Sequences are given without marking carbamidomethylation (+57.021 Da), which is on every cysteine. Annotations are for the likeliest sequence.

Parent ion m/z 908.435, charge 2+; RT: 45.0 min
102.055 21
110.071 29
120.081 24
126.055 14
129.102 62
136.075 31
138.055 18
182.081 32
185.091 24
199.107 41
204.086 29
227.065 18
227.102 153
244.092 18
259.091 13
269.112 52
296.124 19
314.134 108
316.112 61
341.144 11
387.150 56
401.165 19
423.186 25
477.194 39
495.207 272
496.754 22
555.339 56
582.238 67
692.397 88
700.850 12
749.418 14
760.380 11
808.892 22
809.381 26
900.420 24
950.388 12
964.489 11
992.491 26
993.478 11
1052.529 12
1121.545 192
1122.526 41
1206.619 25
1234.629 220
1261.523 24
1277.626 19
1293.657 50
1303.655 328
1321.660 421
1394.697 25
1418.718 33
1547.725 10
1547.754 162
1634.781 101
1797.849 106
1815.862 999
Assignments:
182.08  y1
269.11  y2
495.21  y4
582.24  y5
1261.52  y11
555.34  b4
692.40  b5
749.42  b6
496.75  b8(2+)
1121.55  b9
1234.63  b10
1321.66  b11
1418.72  b12
1547.75  b13
1634.78  b14
477.19  y4-H2O
1303.66  b11-H2O
700.85  b12-H2O(2+)
808.89  b14-H2O(2+)
809.38  b14-NH3(2+)
1293.66  a11
1815.86  parent
185.09  int SP
199.11  int PE-CO
227.10  int PE
244.09  int NE
259.09  int EE
296.12  int SPE-H2O
314.13  int SPE
401.17  int SPES
102.06  imm E
110.07  imm H
136.08  imm Y
Candidate: VRWLHGNEELSPESY [firm, 99%]
Calculated monoisotopic mass: 1814.8588 Da
Matched intensity: 85%
Bonds covered: 10 of 14
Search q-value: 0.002
Order taken from the database: V1-L4, N7-E8

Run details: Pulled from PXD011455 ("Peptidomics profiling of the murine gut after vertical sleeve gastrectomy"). Biological source: Mus musculus. Recorded for this sample: extract: 80% acetonitrile supernatant, HLB solid phase extraction, reduced and alkylated peptides. A protease was not used on the sample before the peptides were measured. Spectra from Q Exactive.